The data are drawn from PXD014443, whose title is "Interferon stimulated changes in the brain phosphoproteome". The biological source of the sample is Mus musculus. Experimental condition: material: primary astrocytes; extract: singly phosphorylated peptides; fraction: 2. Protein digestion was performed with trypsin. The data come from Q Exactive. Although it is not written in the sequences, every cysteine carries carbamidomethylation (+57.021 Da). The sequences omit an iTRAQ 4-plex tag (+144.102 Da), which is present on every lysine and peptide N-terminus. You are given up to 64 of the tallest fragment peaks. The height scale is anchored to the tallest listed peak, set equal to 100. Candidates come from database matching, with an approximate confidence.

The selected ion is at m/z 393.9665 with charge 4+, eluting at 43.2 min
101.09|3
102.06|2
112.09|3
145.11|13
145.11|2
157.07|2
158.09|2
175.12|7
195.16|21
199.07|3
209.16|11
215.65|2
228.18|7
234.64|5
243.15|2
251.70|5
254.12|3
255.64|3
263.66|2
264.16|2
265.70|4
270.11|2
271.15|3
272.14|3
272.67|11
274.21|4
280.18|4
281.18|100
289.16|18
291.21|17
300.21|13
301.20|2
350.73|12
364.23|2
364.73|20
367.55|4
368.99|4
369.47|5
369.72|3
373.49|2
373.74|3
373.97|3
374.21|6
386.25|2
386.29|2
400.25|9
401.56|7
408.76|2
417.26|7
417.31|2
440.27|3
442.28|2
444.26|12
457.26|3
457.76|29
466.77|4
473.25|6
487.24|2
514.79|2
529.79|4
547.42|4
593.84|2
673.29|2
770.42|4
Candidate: KLS(ph)EADNRK [confident, 99%]
Mods: phosphorylation on S3
Calculated monoisotopic mass: 1571.8398 Da
Error: -1.8 ppm
Matched intensity: 58%
Backbone bonds with an ion: 5 of 8
Protein's organism: Mus musculus
Measured neutral mass: 1571.837 Da
Annotated peaks: 281.18 [y3²⁺], 457.76 [b6-H3PO4²⁺], 364.73 [b4-H3PO4²⁺], 291.21 [y1], 145.11 [tag ion], 300.21 [b3-H3PO4²⁺], 209.16 [b1²⁺], 272.67 [y3-NH3²⁺], 400.25 [b5-H3PO4²⁺], 473.25 [y7-H3PO4²⁺], 374.21 [y5²⁺], 369.47 [p-H3PO4⁴⁺], 265.70 [b2²⁺], 529.79 [y8-H3PO4²⁺], 369.72 [p-H3PO4⁴⁺ isotope], 112.09 [R-NH3 immonium], 271.15 [internal NR], 215.65 [y2-NH3²⁺], 417.31 [b1], 514.79 [b7-H3PO4²⁺], 102.06 [E immonium]